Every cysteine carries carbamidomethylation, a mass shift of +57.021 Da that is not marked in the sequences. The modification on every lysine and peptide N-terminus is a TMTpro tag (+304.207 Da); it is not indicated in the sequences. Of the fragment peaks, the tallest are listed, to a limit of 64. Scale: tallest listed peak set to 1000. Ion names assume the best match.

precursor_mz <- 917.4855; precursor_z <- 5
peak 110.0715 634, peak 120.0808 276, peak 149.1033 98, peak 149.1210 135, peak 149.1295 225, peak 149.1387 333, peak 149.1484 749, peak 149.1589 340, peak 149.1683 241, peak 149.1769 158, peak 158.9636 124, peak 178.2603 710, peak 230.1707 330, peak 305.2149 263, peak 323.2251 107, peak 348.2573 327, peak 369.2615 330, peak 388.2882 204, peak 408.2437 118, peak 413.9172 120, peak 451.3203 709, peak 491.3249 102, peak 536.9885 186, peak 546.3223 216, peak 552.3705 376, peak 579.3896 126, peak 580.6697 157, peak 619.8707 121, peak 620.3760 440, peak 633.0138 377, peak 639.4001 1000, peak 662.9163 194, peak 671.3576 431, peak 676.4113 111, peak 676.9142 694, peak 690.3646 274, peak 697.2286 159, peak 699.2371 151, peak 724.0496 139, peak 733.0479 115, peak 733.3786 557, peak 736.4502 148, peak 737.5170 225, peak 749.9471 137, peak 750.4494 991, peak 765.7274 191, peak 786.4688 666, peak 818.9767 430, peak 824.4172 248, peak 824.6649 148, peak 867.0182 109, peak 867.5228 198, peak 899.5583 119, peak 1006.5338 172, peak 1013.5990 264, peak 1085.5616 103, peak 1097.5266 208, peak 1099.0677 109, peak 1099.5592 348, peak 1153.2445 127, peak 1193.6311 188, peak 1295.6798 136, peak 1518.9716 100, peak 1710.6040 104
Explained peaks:
y1 +K	451.3203
y2 +T	552.3705
y3 +S	639.4001
y4 +F	786.4688
y5 +L	899.5583
y6 +N	1013.5990
y14++	1193.6311
b1 +K	737.5170
b1++	369.2615
b3++ +PF	491.3249
b6++ +GNS	620.3760
b7++ +L	676.9142
b8++ +F	750.4494
b9++ +H	818.9767
b9+++	546.3223
b11+++ +ME	633.0138
b12++ +D	1006.5338
b12+++	671.3576
b13+++ +G	690.3646
b14++ +E	1099.5592
b14+++	733.3786
b15+++ +P	765.7274
b21+++	1153.2445
int. PYCEKD	1097.5266
Imm-H	110.0715
Imm-F	120.0808
cleaved tag	305.2149
Best hit: KPFGNSLFHMEDGEPYCEKDYINLFSTK (firm)
PTMs: only the fixed ones
Formula: C184[13C]28H320N40[15N]8O59S2
Calculated mass: 4582.3659 Da
Precursor mass error: +5.5 ppm
Intensity explained: 59%
Source protein: LIM domain-binding protein 3 (Ldb3, Q9JKS4)
Location: 637-664
Neutral mass: 4582.391 Da

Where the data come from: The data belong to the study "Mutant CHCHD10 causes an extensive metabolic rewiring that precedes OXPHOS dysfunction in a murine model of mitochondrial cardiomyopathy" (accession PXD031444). The sample material stems from Mus musculus. Conditions of this sample: material: heart. Proteolytic enzyme: trypsin. Fragment spectra were generated by HCD and measured on Orbitrap Fusion Lumos.